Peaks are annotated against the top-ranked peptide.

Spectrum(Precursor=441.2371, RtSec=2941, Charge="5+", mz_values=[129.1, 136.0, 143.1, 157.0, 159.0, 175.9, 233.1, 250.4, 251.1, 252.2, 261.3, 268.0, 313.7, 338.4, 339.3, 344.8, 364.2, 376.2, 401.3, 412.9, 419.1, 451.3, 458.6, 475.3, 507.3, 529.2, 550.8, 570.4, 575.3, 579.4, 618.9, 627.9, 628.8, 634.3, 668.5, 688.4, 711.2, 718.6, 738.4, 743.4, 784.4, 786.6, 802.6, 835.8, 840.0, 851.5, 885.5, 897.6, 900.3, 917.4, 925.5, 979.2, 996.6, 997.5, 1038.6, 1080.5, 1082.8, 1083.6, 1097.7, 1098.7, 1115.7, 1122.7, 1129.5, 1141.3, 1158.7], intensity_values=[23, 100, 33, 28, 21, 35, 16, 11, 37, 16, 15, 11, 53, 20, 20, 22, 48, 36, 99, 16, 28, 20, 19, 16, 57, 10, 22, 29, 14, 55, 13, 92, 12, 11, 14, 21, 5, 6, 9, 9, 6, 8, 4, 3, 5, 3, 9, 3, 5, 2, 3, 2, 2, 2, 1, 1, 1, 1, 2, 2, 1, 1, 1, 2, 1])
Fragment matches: 136.0: immonium Y; 157.0: y1-H2O; 233.1: b2-H2O; 251.1: b2; 344.8: b6++ or y5++; 364.2: b3; 401.3: y6++; 419.1: y11+++; 451.3: y12+++; 475.3: y3; 507.3: y8++; 550.8: y9++; 570.4: y10-H2O++; 579.4: y10++; 618.9: y11-H2O++; 627.9: y11++; 688.4: y5 or b6; 784.4: y6-NH3; 786.6: b15++; 851.5: b7
Best candidate: IHLPLNYPPGSPDLGRHYR (confidence 0.99)
Calculated mass: 2201.1494 Da; Intensity explained: 60%; Backbone bonds with an ion: 10 of 18; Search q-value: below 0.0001; Source protein: Protocadherin 1 (Pcdh1, F7BJK1); Organism: Mus musculus; Observed mass: 2201.149 Da

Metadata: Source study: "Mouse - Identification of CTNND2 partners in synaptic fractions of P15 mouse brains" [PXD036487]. Sampled organism(s): Mus musculus. The sample: strain: Swiss; material: brain synaptic membrane fraction; time: postnatal day 15. Proteins were digested with trypsin. Setup: Orbitrap Fusion, HCD. Low-resolution MS/MS; allow 0.5 m/z on fragment masses.